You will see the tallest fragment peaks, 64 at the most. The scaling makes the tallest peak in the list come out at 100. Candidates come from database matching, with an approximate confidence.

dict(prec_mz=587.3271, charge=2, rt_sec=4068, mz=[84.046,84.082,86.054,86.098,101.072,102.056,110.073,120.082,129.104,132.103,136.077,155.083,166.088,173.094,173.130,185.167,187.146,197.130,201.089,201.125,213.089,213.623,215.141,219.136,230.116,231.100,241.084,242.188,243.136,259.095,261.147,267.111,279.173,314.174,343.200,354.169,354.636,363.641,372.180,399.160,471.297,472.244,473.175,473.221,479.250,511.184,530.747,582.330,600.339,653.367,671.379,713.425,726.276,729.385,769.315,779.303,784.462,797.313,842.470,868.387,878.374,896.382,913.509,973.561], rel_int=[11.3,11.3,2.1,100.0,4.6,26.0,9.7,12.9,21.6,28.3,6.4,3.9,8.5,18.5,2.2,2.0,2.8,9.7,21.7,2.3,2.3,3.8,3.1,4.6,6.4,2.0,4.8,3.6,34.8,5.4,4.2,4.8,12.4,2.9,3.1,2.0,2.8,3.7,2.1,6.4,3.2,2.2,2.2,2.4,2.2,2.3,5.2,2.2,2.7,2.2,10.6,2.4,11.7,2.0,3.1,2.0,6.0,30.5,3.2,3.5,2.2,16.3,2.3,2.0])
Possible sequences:
- AELKTQIEEL [0.99]
Modifications: none; Monoisotopic mass: 1172.6289 Da; Mass error: +9.2 ppm; Matched intensity: 59%; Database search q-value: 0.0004; Protein's organism: Homo sapiens; Order taken from the database: A1-E2, K4-Q6
Labelled peaks: imm E-H2O at 84.046, imm K-NH3 at 84.082, imm L/I at 86.098, imm Q at 101.072, imm E at 102.056, y1 at 132.103, a2 at 173.094, b2 at 201.089, internal TQ at 230.116, internal EE-CO at 231.100, internal EE-H2O at 241.084, internal LK at 242.188, y2-H2O at 243.136, internal EE at 259.095, y2 at 261.147, b3 at 314.174, internal TQI at 343.200, y3-H2O at 372.180, internal LKTQ at 471.297, internal TQIE at 472.244, b6-H2O at 653.367, b6 at 671.379, b7 at 784.462, y7-H2O at 842.470, b8 at 913.509, y8 at 973.561
Likely also present: HEEDTNAVIF (2+), giving y1 at 166.088, b2 at 267.111, y2 at 279.173, b4 at 511.184, b6 at 726.276, b7 at 797.313, b8 at 896.382

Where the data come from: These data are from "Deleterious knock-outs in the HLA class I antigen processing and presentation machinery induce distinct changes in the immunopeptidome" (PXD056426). Sample: Homo sapiens. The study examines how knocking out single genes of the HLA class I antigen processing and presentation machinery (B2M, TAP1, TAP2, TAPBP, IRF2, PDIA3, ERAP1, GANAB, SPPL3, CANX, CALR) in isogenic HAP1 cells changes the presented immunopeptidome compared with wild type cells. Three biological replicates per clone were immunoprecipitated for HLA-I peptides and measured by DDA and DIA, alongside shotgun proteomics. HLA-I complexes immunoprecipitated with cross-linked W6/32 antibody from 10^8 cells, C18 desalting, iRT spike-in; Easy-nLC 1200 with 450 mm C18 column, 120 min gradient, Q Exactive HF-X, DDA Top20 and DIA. The sample: strain: HAP1; material: cultured cells; extract: HLA class I immunopeptides (W6/32 immunoprecipitation). Measurement was carried out with no protease digestion. MS2 fragmentation method: HCD.